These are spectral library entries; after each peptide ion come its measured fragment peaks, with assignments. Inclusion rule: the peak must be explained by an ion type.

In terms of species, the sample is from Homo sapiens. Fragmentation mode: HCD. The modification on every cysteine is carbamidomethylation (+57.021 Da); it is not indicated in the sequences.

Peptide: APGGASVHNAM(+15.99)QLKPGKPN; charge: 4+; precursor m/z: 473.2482
(110.072,22) [immonium H]  (141.103,36) [a2+]  (155.082,11) [PG internal]  (169.098,17) [b2+]  (186.125,8) [GK internal]  (212.104,10) [y2-H2O+]  (213.087,8) [y2-NH3+]  (230.114,60) [y2+]
(256.645,12) [y5++]  (273.120,5) [GGAS internal]  (283.141,14) [b4+]  (283.177,43) [KPG internal]  (370.173,6) [PGGAS internal]  (396.193,13) [b9++]  (411.273,5) [KPGK internal]  (415.229,5) [y4+]
(450.906,11) [y12+++]  (455.489,78) [y18++++]  (455.740,58) [y18++++ M+1]  (469.243,5) [PGGASV internal]  (495.259,15) [y5-NH3+]  (512.285,100) [y5+]  (512.937,7) [y14+++]  (555.624,8) [y16+++]
(574.632,62) [y17+++]  (606.985,10) [y18+++]  (607.319,31) [y11++]  (640.380,18) [y6+]  (643.854,7) [y12-CH4SO++]  (675.853,16) [y12++]  (753.462,5) [y7+]
Estimated probability: 98%